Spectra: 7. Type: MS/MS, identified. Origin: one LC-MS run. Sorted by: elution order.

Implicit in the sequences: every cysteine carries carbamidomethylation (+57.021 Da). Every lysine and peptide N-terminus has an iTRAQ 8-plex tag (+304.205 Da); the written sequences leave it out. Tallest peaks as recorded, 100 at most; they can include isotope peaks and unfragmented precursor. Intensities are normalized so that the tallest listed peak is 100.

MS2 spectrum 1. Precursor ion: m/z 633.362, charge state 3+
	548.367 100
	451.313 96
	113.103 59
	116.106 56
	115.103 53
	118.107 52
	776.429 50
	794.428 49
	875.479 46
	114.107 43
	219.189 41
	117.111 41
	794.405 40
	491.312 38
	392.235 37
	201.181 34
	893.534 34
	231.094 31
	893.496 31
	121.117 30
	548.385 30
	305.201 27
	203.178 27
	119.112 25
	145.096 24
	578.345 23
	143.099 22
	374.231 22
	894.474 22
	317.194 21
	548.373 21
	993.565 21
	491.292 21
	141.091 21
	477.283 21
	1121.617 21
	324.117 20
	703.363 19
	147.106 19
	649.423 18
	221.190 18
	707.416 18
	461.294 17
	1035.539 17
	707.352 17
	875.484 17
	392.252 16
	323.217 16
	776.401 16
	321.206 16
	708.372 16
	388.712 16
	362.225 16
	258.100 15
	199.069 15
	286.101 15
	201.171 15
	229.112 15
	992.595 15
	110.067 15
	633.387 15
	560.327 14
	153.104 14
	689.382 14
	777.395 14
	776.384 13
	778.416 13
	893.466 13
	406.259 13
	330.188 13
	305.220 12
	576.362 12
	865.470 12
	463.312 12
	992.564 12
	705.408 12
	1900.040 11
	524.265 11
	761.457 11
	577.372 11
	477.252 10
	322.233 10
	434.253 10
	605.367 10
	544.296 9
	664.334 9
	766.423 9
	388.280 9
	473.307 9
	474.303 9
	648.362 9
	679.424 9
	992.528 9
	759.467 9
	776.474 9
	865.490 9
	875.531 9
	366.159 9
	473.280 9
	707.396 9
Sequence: SVSESVVEQTPK (99%)
Marked peaks:
* 451.31 = y1
* 548.37 = y2
* 649.42 = y3
* 392.25 = b1
* 491.31 = b2
* 578.35 = b3
* 707.40 = b4
* 794.43 = b5
* 893.50 = b6
* 992.56 = b7
* 1121.62 = b8
* 759.47 = y4-H2O
* 473.31 = b2-H2O
* 560.33 = b3-H2O
* 689.38 = b4-H2O
* 776.40 = b5-H2O
* 875.48 = b6-H2O
* 463.31 = a2
* 113.10 = reporter
* 114.11 = reporter
* 115.10 = reporter
* 116.11 = reporter
* 117.11 = reporter
* 118.11 = reporter
* 119.11 = reporter
* 121.12 = reporter

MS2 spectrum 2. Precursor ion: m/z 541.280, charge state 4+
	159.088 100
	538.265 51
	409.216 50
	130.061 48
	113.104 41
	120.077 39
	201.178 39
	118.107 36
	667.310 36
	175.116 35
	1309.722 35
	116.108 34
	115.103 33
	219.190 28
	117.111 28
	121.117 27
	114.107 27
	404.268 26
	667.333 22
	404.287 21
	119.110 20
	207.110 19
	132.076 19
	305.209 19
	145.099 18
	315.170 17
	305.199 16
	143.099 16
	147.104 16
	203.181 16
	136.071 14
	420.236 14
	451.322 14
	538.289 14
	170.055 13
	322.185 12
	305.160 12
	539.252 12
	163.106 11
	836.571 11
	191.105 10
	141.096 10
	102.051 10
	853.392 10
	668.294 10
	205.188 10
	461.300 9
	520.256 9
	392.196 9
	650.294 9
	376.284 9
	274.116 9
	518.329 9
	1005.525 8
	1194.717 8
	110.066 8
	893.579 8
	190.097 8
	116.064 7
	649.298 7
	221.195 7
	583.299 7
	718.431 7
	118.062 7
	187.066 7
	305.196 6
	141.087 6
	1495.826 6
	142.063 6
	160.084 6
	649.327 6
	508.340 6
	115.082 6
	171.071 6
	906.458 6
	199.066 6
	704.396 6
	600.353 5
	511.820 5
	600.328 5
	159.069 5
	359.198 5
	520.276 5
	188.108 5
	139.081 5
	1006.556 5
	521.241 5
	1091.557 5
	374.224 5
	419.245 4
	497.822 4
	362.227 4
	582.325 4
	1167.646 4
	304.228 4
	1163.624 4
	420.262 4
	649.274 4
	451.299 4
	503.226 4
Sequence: VKGEGDDWEESFR (99%)
Marked peaks:
* 175.12 = y1
* 322.19 = y2
* 409.22 = y3
* 538.27 = y4
* 667.31 = y5
* 853.39 = y6
* 404.29 = b1
* 836.57 = b2
* 511.82 = b4^2+
* 1194.72 = b6
* 1309.72 = b7
* 1495.83 = b8
* 305.16 = y2-NH3
* 392.20 = y3-NH3
* 520.26 = y4-H2O
* 521.24 = y4-NH3
* 649.30 = y5-H2O
* 376.28 = a1
* 113.10 = reporter
* 114.11 = reporter
* 115.10 = reporter
* 116.11 = reporter
* 117.11 = reporter
* 118.11 = reporter
* 119.11 = reporter
* 121.12 = reporter

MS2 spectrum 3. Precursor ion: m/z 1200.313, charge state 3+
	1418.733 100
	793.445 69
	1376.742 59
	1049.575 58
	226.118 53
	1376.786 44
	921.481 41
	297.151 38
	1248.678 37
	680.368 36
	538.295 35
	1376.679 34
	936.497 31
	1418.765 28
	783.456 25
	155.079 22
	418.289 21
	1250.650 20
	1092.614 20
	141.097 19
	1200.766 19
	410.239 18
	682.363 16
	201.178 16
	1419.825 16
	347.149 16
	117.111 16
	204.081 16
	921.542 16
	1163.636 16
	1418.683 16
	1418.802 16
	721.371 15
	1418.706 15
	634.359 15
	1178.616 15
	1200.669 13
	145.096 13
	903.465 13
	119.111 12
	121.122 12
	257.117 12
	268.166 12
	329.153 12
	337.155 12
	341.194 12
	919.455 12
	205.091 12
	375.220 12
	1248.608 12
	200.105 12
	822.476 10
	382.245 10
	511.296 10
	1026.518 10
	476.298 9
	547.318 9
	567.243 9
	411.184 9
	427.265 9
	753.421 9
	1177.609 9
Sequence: SSSNIQQQAQPQALQPGLPASAGVNTSSATLSR (90%)
Marked peaks:
* 547.32 = y5
* 634.36 = y6
* 721.37 = y7
* 1250.65 = y13
* 1418.73 = y15
* 793.45 = b5
* 921.48 = b6
* 1049.58 = b7
* 1177.61 = b8
* 919.46 = y9-NH3
* 268.17 = internal PGL
* 410.24 = internal PQAL
* 117.11 = reporter
* 119.11 = reporter
* 121.12 = reporter

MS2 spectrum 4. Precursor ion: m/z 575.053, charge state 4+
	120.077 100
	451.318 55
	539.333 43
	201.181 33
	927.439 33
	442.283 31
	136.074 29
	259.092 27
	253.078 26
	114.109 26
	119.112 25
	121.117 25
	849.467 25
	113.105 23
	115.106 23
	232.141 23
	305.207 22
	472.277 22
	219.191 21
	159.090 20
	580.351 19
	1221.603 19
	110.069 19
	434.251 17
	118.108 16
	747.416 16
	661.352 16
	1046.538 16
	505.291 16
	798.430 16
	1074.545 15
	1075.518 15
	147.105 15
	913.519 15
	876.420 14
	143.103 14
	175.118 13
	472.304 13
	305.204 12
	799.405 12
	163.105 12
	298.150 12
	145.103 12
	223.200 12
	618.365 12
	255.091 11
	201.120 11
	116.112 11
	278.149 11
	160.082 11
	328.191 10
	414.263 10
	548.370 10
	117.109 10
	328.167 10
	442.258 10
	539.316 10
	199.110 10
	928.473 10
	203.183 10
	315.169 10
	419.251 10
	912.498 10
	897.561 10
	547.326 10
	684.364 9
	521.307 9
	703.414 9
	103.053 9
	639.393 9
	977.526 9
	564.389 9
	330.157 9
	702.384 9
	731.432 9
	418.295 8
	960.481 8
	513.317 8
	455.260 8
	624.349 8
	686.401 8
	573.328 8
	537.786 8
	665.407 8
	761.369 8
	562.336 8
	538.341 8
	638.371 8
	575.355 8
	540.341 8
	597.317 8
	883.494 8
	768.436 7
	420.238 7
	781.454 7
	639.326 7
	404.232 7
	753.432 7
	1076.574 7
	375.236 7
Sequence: HAQNDGFFVQFETPSLR (90%)
Marked peaks:
* 175.12 = y1
* 375.24 = y3
* 573.33 = y5
* 702.38 = y6
* 849.47 = y7
* 977.53 = y8
* 1076.57 = y9
* 928.47 = y16^2+
* 513.32 = b2
* 1074.55 = b7
* 1221.60 = b8
* 455.26 = y4-NH3
* 684.36 = y6-H2O
* 960.48 = y8-NH3
* 624.35 = b3-NH3
* 1046.54 = a7
* 110.07 = immonium H
* 113.11 = reporter
* 114.11 = reporter
* 115.11 = reporter
* 116.11 = reporter
* 117.11 = reporter
* 118.11 = reporter
* 119.11 = reporter
* 121.12 = reporter

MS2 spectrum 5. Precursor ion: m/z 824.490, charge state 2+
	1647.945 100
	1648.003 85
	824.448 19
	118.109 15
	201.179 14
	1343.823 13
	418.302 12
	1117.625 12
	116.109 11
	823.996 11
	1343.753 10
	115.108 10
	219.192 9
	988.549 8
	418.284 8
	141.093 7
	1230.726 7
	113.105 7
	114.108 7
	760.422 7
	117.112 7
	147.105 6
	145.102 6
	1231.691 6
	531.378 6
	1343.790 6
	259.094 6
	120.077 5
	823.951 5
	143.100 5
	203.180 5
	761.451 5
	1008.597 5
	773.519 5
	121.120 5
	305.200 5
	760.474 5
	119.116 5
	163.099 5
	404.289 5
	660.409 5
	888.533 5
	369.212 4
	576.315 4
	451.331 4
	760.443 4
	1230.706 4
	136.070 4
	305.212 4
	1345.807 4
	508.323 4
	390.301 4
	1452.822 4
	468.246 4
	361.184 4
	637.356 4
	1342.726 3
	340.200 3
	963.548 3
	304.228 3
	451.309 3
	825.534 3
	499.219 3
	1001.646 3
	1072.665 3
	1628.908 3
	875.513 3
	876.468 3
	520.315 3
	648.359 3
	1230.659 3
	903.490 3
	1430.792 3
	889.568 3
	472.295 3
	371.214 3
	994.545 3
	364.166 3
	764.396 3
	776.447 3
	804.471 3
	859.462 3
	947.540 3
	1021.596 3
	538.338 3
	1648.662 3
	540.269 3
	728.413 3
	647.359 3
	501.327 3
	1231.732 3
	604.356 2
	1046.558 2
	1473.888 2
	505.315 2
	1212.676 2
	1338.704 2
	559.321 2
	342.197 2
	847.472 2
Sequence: LLELDLAQSVSR (90%)
Marked peaks:
* 576.32 = y5
* 647.36 = y6
* 760.42 = y7
* 988.55 = y9
* 1230.66 = y11
* 418.30 = b1
* 531.38 = b2
* 773.52 = b4
* 888.53 = b5
* 1001.65 = b6
* 1072.67 = b7
* 1212.68 = y11-H2O
* 390.30 = a1
* 113.11 = reporter
* 114.11 = reporter
* 115.11 = reporter
* 116.11 = reporter
* 117.11 = reporter
* 118.11 = reporter
* 119.12 = reporter
* 121.12 = reporter

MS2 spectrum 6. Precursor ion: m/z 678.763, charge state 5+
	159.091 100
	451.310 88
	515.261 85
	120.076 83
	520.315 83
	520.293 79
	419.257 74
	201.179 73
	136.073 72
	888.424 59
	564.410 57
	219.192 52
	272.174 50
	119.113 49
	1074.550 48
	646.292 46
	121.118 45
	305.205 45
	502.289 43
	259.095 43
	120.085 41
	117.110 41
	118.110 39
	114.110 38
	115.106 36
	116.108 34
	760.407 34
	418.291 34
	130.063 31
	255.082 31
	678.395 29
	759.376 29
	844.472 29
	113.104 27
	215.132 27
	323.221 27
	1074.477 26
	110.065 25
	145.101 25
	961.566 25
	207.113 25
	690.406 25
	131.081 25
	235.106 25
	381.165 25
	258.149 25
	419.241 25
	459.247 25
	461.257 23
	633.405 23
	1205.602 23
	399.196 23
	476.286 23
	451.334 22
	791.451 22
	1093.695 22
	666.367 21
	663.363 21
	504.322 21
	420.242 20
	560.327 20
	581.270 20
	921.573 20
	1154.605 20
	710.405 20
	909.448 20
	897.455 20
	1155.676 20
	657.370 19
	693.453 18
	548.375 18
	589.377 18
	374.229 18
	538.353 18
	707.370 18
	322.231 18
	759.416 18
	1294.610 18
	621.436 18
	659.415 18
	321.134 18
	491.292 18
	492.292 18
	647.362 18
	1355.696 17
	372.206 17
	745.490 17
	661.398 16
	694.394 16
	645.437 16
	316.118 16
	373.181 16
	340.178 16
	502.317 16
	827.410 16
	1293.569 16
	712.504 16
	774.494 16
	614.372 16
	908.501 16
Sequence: NTITGVAYKDDPTIFAWELMNEPR (90%)
Marked peaks:
* 272.17 = y2
* 515.26 = y4
* 646.29 = y5
* 759.38 = y6
* 888.42 = y7
* 1074.48 = y8
* 419.26 = b1
* 520.29 = b2
* 791.45 = b5
* 961.57 = b7
* 502.29 = b2-H2O
* 760.41 = internal KDDP
* 136.07 = immonium Y
* 159.09 = immonium W
* 113.10 = reporter
* 114.11 = reporter
* 115.11 = reporter
* 116.11 = reporter
* 117.11 = reporter
* 118.11 = reporter
* 119.11 = reporter
* 121.12 = reporter

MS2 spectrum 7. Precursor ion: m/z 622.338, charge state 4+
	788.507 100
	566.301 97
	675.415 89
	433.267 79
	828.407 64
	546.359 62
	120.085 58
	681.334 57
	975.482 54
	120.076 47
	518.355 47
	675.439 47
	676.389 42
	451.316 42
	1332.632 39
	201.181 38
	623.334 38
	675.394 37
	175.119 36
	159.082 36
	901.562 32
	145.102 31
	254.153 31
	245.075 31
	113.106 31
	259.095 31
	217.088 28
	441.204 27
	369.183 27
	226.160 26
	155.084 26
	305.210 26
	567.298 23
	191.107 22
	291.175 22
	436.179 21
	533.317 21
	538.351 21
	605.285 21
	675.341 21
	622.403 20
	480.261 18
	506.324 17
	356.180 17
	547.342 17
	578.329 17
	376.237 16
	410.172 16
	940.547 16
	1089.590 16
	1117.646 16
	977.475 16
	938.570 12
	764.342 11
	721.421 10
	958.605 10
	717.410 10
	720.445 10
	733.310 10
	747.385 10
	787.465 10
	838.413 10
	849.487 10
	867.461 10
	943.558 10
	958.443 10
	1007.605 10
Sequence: AGIELLGPVDEIFFDIYDR (90%)
Marked peaks:
* 175.12 = y1
* 566.30 = y4
* 681.33 = y5
* 828.41 = y6
* 1332.63 = y10
* 433.27 = b2
* 546.36 = b3
* 675.39 = b4
* 901.56 = b6
* 958.61 = b7
* 436.18 = y3-NH3
* 958.44 = y7-NH3
* 518.36 = a3
* 254.15 = internal GPV
* 410.17 = internal FFD
* 113.11 = reporter

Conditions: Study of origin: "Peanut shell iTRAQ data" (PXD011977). Sampled organism(s): Arachis hypogaea. Recorded for this sample: run type: fraction series; material: shell; extract: high-pH reversed-phase peptide fraction; itraq channels: mixed treatment conditions. The peptides result from digestion with trypsin. The measurements were made on TripleTOF 5600.